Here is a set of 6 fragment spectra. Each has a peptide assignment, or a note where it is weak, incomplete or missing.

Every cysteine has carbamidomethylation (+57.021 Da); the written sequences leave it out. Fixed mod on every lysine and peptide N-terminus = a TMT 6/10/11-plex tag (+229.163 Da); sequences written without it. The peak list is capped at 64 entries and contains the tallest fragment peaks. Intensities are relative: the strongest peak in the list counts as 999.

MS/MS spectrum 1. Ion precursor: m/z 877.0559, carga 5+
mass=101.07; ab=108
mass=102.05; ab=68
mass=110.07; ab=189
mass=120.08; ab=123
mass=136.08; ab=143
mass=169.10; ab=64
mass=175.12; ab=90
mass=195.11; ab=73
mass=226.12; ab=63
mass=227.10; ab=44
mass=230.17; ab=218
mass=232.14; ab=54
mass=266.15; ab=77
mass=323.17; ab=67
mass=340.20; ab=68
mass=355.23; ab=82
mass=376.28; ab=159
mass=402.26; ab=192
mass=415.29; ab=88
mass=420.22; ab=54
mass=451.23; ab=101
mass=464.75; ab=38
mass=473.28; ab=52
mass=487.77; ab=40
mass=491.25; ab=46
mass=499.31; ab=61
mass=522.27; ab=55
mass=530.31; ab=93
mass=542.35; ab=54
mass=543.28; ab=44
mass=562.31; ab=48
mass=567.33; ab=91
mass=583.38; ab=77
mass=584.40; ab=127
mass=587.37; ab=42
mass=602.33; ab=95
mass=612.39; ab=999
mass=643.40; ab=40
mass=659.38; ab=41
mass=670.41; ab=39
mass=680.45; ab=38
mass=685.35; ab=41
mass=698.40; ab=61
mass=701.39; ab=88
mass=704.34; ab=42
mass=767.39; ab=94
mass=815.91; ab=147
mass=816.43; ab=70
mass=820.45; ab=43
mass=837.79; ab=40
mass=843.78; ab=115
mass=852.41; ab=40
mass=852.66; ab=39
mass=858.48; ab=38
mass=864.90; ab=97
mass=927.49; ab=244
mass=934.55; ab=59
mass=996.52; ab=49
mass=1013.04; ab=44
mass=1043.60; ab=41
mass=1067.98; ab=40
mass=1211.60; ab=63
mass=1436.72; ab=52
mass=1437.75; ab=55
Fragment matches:
y1 175.12
y2 232.14
y4 473.28
y5 602.33
y6 701.39
y8 927.49
y15++ 864.90
b2 402.26
b3 499.31
b4 612.39
b8 934.55
y9-H3PO4 996.52
y11-H3PO4 1211.60
y13-H3PO4 1436.72
y14-H3PO4++ 767.39
y15-H3PO4++ 815.91
a4 584.40
internal AP 169.10
internal PP 195.11
internal PQ 226.12
internal PE 227.10
internal PPA 266.15
internal PPQ 323.17
internal GK 415.29
internal PPPQ 420.22
internal PPAGQ 451.23
internal PPAGQA 522.27
internal GKPA 583.38
Q immonium 101.07
E immonium 102.05
F immonium 120.08
tag ion 230.17
Hits:
1. TAPLPPAGQATTFQMTLNGKPAPPPQSQS[+79.9663]PEVEQLGR as its M+1 isotope (85%)
Monoisotopic mass: 4379.2391 Da
Matched intensity: 66%

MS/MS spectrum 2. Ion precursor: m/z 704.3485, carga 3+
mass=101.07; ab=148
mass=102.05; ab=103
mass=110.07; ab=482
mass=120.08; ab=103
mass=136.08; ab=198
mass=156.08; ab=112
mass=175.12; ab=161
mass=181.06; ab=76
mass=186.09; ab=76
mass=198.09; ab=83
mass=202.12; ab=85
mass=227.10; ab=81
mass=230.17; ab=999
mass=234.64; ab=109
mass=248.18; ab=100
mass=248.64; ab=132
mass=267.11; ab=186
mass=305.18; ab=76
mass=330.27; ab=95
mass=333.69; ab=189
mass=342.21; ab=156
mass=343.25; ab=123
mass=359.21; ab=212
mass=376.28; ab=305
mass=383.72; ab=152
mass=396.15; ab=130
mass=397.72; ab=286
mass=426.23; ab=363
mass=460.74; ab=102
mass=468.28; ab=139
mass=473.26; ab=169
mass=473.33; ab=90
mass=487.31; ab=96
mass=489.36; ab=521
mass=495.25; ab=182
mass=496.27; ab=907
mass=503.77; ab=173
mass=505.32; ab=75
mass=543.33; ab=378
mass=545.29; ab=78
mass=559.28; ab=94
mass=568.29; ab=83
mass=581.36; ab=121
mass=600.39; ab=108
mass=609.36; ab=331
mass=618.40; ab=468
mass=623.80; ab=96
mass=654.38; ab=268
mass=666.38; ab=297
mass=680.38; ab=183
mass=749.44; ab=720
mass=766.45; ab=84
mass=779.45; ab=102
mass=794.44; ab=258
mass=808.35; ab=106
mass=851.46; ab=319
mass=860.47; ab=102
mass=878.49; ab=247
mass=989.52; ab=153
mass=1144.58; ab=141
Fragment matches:
y2 489.36
y3 618.40
y4 749.44
y5 878.49
b1 359.21
b2 496.27
b2++ 248.64
b3 609.36
b3++ 305.18
b4 666.38
b4++ 333.69
b5 794.44
b5++ 397.72
b6 851.46
b6++ 426.23
y3-H2O 600.39
y5-H2O 860.47
y6-NH3 989.52
b7-H3PO4++ 460.74
b9-H3PO4++ 568.29
a2 468.28
a3 581.36
a5 766.45
internal GQ 186.09
internal EK 487.31
Q immonium 101.07
E immonium 102.05
H immonium 110.07
tag ion 230.17
Hits:
1. EHLGQGS[+79.9663]SQEMEKL (80%)
2. EHLGQGSS[+79.9663]QEMEKL (15%)
Same sequence; the site is what is uncertain.

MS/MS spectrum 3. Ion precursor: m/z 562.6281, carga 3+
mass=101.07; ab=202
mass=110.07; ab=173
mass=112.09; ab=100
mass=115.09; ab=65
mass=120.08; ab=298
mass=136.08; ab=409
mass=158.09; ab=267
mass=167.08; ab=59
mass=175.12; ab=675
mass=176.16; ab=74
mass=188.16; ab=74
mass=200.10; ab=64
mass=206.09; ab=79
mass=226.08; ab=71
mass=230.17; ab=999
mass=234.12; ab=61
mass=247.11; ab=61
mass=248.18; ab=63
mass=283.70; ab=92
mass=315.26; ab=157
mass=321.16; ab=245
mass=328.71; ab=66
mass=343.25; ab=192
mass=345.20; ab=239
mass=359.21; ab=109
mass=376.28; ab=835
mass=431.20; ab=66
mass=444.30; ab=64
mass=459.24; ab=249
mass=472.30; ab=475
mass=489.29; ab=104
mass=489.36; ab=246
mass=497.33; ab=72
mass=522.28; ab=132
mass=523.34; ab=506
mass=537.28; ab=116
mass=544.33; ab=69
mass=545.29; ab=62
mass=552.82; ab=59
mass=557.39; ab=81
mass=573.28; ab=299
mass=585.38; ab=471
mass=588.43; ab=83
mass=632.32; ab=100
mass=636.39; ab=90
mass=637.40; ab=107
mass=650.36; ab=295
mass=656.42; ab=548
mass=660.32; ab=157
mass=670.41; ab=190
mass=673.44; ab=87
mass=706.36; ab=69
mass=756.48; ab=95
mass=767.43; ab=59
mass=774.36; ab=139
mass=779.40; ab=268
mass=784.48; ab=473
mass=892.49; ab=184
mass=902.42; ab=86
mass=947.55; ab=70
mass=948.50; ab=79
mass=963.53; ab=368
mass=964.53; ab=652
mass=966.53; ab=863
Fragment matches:
y1 376.28
y2 523.34
y3 670.41
b1 345.20
b2 459.24
b3 573.28
b4 660.32
b5 774.36
b6 902.42
y4-NH3 767.43
a3 545.29
a4 632.32
Q immonium 101.07
F immonium 120.08
tag ion 230.17
Hits:
1. N[+0.9840]NNSNQNFFK (95%)
Monoisotopic mass: 1684.8575 Da
Matched intensity: 32%

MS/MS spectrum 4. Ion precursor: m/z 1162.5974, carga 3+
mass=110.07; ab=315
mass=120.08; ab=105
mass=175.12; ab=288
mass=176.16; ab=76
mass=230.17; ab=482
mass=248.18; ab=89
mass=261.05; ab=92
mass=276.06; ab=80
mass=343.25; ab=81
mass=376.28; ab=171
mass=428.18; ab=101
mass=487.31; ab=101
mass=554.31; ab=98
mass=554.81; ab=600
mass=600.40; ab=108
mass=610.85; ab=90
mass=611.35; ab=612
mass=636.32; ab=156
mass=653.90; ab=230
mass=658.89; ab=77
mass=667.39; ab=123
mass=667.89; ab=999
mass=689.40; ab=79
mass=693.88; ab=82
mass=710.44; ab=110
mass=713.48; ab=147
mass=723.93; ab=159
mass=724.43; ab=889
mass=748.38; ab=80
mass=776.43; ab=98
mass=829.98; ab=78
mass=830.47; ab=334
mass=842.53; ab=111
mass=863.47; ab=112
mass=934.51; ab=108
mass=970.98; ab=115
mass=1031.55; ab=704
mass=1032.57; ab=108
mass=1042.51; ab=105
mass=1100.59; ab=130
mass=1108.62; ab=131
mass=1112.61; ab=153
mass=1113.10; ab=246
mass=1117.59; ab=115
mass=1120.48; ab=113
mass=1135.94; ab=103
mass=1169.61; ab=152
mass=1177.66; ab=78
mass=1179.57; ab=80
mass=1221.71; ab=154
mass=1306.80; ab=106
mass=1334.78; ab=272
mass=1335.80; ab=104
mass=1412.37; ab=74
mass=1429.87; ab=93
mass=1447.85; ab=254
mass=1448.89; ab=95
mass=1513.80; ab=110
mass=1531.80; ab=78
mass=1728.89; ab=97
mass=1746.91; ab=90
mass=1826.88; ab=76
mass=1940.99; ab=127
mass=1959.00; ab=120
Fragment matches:
y1 175.12
y6 689.40
y7 776.43
y8 863.47
y9 934.51
y10 1031.55
b4 636.32
b6 1108.62
b6++ 554.81
b7 1221.71
b7++ 611.35
b8 1334.78
b8++ 667.89
b9 1447.85
b9++ 724.43
b11++ 829.98
b18++ 1100.59
b8-H2O++ 658.89
b9-H2O 1429.87
F immonium 120.08
tag ion 230.17
Hits:
1. SFGDKDLILPNGGTPAGTSS[+79.9663]PASSSSLLNR as its M+1 isotope (70%)
2. SFGDKDLILPN[+0.9840]GGTPAGTS[+79.9663]SPASSSSLLNR (5%)
3. SFGDKDLILPNGGT[+79.9663]PAGTSSPASSSSLLNR as its M+1 isotope (5%)

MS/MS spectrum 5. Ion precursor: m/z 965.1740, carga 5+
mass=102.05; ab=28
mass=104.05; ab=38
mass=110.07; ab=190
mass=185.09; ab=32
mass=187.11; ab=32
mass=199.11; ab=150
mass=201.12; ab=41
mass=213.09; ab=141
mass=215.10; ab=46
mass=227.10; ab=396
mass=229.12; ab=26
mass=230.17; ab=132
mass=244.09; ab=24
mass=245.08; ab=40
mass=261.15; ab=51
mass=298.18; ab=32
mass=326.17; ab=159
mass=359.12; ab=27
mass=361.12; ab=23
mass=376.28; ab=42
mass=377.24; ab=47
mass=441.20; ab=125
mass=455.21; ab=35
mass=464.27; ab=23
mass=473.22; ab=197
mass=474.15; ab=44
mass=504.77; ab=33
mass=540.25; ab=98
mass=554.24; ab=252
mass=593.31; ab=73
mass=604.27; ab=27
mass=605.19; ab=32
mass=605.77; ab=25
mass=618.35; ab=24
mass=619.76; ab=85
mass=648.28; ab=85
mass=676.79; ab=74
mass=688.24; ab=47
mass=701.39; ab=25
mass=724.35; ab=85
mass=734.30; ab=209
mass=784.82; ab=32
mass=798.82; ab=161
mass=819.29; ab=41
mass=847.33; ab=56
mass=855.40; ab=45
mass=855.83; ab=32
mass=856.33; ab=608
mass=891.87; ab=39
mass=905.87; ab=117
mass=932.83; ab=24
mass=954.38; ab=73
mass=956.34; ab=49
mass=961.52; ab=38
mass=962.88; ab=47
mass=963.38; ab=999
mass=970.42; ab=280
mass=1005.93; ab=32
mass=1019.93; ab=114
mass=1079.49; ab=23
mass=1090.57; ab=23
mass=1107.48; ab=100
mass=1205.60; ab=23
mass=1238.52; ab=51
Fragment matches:
y2 261.15
y4 473.22
y5 604.27
y6 961.52
y7 1090.57
y8 1205.60
b1 377.24
b2 464.27
b3 593.31
b4 724.35
b5 855.40
b6 970.42
b7 1107.48
b7++ 554.24
b8 1238.52
b8++ 619.76
b9++ 648.28
b10++ 676.79
b11++ 734.30
b12++ 798.82
b13++ 856.33
y4-H2O 455.21
b13-H2O++ 847.33
a7 1079.49
internal PD-CO 185.09
internal VD-CO 187.11
internal PE-CO 199.11
internal DL-CO 201.12
internal PD 213.09
internal VD 215.10
internal PE 227.10
internal DL 229.12
internal QD 244.09
internal DE 245.08
internal DLP 326.17
internal GGDE 359.12
internal MGGD 361.12
internal PEVD 441.20
internal EKM 618.35
internal KMPD 701.39
E immonium 102.05
M immonium 104.05
H immonium 110.07
tag ion 230.17
Hits:
1. FSEMMDHMGGDEDADLPEVDGADDDS[+79.9663]QDS[+79.9663]DDEKMPDLE as its M+1 isotope (95%)
Monoisotopic mass: 4819.8250 Da
Matched intensity: 69%

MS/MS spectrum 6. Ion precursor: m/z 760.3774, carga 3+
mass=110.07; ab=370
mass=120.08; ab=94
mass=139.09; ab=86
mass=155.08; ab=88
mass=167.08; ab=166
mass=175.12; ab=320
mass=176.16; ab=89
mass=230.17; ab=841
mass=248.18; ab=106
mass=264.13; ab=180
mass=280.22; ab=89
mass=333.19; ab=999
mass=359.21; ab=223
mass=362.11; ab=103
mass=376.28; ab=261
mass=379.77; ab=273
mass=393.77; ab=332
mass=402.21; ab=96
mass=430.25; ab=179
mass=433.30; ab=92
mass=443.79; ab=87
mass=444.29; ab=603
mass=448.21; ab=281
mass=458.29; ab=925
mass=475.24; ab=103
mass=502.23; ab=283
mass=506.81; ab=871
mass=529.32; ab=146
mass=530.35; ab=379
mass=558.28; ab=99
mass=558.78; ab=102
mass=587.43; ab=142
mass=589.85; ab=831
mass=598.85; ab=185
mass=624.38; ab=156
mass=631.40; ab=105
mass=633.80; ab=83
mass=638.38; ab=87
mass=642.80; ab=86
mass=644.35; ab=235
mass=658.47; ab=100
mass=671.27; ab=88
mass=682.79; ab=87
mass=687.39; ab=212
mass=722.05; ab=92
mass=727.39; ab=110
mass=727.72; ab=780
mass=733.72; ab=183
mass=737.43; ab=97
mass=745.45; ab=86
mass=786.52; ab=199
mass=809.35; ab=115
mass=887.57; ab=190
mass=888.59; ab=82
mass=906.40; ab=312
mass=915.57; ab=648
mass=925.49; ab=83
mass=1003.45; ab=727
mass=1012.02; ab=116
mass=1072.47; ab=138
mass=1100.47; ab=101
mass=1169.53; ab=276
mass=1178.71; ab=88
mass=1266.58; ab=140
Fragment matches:
y1 175.12
y3 333.19
y4 448.21
y12++ 682.79
b1 587.43
b2 658.47
b3 786.52
b3++ 393.77
b4 915.57
b4++ 458.29
b5++ 506.81
b7++ 598.85
y10-H3PO4 1072.47
y11-H3PO4 1169.53
y12-H3PO4 1266.58
y12-H3PO4++ 633.80
b7-H2O++ 589.85
b8-H2O++ 638.38
b9-NH3++ 687.39
b10-H3PO4++ 737.43
a4 887.57
precursor-H3PO4+++ 727.72
tag ion 230.17
Hits:
1. KAQEPPSPPT[+79.9663]MEN[+0.9840]GTR (80%)

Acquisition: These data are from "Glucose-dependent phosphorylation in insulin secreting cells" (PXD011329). Sample from Rattus norvegicus. RIPA lysis, TCEP reduction, iodoacetamide alkylation, methanol/chloroform precipitation, trypsin/LysC digestion, TMT10plex labelling and pooling, TiO2 phosphopeptide enrichment; nano RP-LC MS/MS on an LTQ Orbitrap Elite with C18 PepMap columns. Digestion of the proteins employed trypsin. Acquisition instrument: LTQ Orbitrap Elite.